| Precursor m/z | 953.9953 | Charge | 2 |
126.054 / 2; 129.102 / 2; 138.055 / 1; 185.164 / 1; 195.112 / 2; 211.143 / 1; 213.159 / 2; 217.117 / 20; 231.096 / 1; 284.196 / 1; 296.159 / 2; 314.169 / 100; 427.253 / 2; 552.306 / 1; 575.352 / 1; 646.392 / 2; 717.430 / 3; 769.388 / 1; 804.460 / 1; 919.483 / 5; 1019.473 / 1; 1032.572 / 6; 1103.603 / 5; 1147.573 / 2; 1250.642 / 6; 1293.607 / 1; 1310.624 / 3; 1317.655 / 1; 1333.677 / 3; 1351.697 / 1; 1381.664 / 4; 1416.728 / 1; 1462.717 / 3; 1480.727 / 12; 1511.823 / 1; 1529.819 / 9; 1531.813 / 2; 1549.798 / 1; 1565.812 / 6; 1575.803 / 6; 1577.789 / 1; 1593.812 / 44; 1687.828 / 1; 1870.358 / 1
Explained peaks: 314.169 (y3), 1593.812 (b15), 217.117 (y2), 1480.727 (b14), 1529.819 (b15-CH4SO), 1575.803 (b15-H2O), 1250.642 (b12), 1032.572 (b10), 1565.812 (a15), 1103.603 (b11), 919.483 (b9), 1333.677 (b13-H2O), 717.430 (b7), 1462.717 (b14-H2O), 195.112 (internal PP), 646.392 (b6), 427.253 (y4), 296.159 (y3-H2O), 213.159 (b2), 284.196 (b3), 211.143 (internal LP), 231.096 (internal TE), 1416.728 (b14-CH4SO), 185.164 (a2), 804.460 (b8), 552.306 (b11++), 575.352 (b5), 1351.697 (b13)
Likeliest peptide: LVAYKAASDIAM(ox)TELPPT - very strong
Formula: C85H139N19O28S
Monoisotopic mass: 1905.9758 Da
Error: +0.1 ppm
Bond coverage: 14 of 17
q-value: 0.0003
Organism: Bos taurus
Stretches of unproven order: L1-V2, Y4-K5, P17-T18

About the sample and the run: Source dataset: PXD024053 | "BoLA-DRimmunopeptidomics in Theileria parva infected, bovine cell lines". Sample species: Bos taurus. Protease digestion: not performed.